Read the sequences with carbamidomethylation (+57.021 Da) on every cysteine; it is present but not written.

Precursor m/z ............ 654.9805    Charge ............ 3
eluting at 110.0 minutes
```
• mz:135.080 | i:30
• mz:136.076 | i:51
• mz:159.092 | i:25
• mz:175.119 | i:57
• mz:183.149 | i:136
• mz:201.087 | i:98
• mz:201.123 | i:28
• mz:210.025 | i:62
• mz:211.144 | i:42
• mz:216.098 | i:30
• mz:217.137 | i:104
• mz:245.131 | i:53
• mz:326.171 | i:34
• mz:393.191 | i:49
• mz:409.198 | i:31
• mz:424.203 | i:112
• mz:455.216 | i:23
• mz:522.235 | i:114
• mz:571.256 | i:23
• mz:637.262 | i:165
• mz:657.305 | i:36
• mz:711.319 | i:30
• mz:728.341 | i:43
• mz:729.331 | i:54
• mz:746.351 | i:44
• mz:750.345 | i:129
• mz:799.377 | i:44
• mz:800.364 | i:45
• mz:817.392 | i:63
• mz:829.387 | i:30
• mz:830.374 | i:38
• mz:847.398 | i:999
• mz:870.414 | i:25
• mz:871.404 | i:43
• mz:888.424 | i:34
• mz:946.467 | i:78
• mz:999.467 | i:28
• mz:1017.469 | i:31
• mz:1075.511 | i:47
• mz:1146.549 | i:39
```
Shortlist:
1) MLNTGASAAAEVPLDEMSR (almost certain, 99%)
PTMs: none; Elemental formula: C80H135N23O30S2; Calculated monoisotopic mass: 1961.9187 Da; Precursor mass error: +0.5 ppm; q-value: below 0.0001; Source protein: Uncharacterized protein (LtaPh_1708400, A0A640KF08); Location: 523-541; Neutral mass: 1961.920 Da; Stretches of unproven order: M1-L2, N3-A8, M17-S18
Peak labels: y1 = 175.12; PL-28 internal = 183.15; AE internal = 201.09; PL internal = 211.14; NT internal = 216.10; a2 = 217.14; b2 = 245.13; EVP internal = 326.17; y3 = 393.19; y7^2 = 424.20; PLDE internal = 455.22; y4 = 522.24; b6-17 = 571.26; y5 = 637.26; b7-18 = 657.31; b8-18 = 728.34; b8-17 = 729.33; b8 = 746.35; y6 = 750.35; b9-18 = 799.38; b9-17 = 800.36; b9 = 817.39; y7-18 = 829.39; y7-17 = 830.37; y7 = 847.40; b10-18 = 870.41; b10-17 = 871.40; b10 = 888.42; y8 = 946.47; b11-18 = 999.47; b11 = 1017.47; y9 = 1075.51; y10 = 1146.55

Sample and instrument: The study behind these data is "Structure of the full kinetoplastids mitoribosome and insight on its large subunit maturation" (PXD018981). The study's record names Leishmania tarentolae and Trypanosoma cruzi cruzi. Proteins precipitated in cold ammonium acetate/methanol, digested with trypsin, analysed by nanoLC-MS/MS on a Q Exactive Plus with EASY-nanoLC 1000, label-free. Enzymatic digestion was performed using trypsin. Fragmentation method: HCD.